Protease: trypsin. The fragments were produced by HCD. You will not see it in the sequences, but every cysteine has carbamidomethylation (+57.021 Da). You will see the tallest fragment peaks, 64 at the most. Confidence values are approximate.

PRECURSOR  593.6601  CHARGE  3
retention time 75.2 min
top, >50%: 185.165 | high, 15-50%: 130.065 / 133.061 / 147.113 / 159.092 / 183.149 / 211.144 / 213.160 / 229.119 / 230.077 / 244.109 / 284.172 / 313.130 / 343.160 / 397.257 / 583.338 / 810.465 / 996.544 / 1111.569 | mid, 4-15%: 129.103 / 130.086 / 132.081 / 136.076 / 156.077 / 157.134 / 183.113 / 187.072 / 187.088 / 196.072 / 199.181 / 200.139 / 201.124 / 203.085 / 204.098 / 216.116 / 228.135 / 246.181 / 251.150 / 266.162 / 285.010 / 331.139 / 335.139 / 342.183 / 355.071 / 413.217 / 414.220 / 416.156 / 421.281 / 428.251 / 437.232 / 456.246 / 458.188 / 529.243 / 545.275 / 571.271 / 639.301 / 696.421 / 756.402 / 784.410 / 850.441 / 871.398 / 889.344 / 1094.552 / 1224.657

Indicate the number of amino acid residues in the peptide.
Residues: 14.

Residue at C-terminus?
Lysine [K].

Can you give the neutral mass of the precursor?
Subtract 1.00728 from the m/z and multiply the result by 3: 1777.958 Da.

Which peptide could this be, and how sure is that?
VILDNIDWNLWLHK - 0.99

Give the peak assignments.
y1-H2O	129.103
y1-NH3	130.086
y1	147.113
immonium W	159.092
a2	185.165
internal NI-CO	200.139
internal LD-CO	201.124
b2	213.160
internal NI	228.135
internal LD	229.119
internal DN	230.077
internal LH	251.150
y2-H2O	266.162
y2	284.172
internal LDN	343.160
y3	397.257
internal DWN	416.156
internal WLH	437.232
internal ILDN	456.246
internal DNID	458.188
internal NIDW	529.243
y4	583.338
y5	696.421
y6	810.465
y7	996.544
y8-NH3	1094.552
y8	1111.569
y9	1224.657

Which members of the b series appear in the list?
b2.

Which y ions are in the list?
y1, y2, y3, y4, y5, y6, y7, y8 and y9.

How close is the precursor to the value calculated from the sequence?
We calculate m/z 593.6578, so the error is +3.9 ppm.

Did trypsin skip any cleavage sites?
None.